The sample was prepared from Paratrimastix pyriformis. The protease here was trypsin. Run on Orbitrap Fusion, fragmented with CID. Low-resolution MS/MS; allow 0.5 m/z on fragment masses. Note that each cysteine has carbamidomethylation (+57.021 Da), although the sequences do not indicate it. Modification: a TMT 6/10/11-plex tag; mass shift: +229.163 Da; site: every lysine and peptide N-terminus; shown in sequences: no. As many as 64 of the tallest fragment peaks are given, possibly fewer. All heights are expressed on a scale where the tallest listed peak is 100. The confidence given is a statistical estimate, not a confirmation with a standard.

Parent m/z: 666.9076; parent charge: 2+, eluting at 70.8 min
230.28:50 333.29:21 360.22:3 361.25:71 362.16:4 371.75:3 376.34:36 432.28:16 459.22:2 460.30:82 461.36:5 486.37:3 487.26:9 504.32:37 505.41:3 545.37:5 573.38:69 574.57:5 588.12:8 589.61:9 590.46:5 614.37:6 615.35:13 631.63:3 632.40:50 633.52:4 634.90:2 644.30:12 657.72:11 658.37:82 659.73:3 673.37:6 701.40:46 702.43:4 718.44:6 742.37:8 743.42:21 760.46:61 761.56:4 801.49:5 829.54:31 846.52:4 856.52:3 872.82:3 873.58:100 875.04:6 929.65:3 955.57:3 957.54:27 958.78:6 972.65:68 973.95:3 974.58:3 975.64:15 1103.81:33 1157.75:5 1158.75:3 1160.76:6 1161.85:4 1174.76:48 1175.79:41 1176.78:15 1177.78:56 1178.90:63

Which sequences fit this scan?
MVLQQQK, near certain, 99%

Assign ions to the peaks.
{"a1": 333.29, "b1": 361.25, "b1 M+1": 362.16, "y1": 376.34, "a2": 432.28, "b2": 460.30, "b2 M+1": 461.36, "y2-H2O": 486.37, "y2-NH3 or y6++": 487.26, "y2": 504.32, "y2 M+1": 505.41, "a3": 545.37, "b3": 573.38, "b3 M+1": 574.57, "y3-H2O": 614.37, "y3-NH3": 615.35, "y3": 632.40, "y3 M+1": 633.52, "prec-H2O++": 657.72, "b4": 701.40, "b4 M+1": 702.43, "y4-NH3": 743.42, "y4": 760.46, "y4 M+1": 761.56, "a5": 801.49, "b5": 829.54, "y5-NH3": 856.52, "y5": 873.58, "a6": 929.65, "y6-NH3": 955.57, "b6": 957.54, "y6": 972.65}